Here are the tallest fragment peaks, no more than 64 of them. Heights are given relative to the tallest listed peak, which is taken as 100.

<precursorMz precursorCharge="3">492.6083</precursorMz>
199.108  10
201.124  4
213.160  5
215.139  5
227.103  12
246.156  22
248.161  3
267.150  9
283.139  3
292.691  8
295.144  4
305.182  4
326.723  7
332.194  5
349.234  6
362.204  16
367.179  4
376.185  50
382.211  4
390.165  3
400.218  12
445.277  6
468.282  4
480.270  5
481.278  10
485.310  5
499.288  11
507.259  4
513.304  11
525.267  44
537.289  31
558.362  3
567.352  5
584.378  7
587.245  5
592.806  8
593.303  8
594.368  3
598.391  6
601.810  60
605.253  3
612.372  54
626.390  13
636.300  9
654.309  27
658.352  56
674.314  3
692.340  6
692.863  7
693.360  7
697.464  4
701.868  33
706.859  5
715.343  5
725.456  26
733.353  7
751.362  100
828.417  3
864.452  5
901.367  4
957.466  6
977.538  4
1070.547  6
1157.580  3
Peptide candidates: {"VGDKVLLPEYGGTK": "very strong"}
Mods: none
Formula: C67H110N16O21
Precursor error: -0.1 ppm
Intensity explained: 53%
Bonds covered: 9 of 13
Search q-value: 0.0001
Protein match: 10 kDa heat shock protein, mitochondrial (HSPE1, P61604)
Species: Homo sapiens
Neutral mass: 1474.803 Da
Residues the ladder does not order: V1-K4, T13-K14
Fragment assignments: 248.161 (y2), 305.182 (y3), 362.204 (y4), 525.267 (y5), 654.309 (y6), 751.362 (y7), 376.185 (y7(2+)), 864.452 (y8), 977.538 (y9), 400.218 (b4), 499.288 (b5), 612.372 (b6), 725.456 (b7), 507.259 (y5-18), 636.300 (y6-18), 733.353 (y7-18), 367.179 (y7-18(2+)), 382.211 (b4-18), 481.278 (b5-18), 584.378 (a6), 697.464 (a7), 199.108 (PE-28 internal), 213.160 (VL internal), 227.103 (PE internal), 390.165 (PEY internal), 605.253 (PEYGGT internal)

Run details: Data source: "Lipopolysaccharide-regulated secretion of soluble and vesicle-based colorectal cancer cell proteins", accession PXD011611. Organism of origin: Homo sapiens. Proteolysis was carried out with trypsin. Mass spectrometer Q Exactive, fragmentation HCD.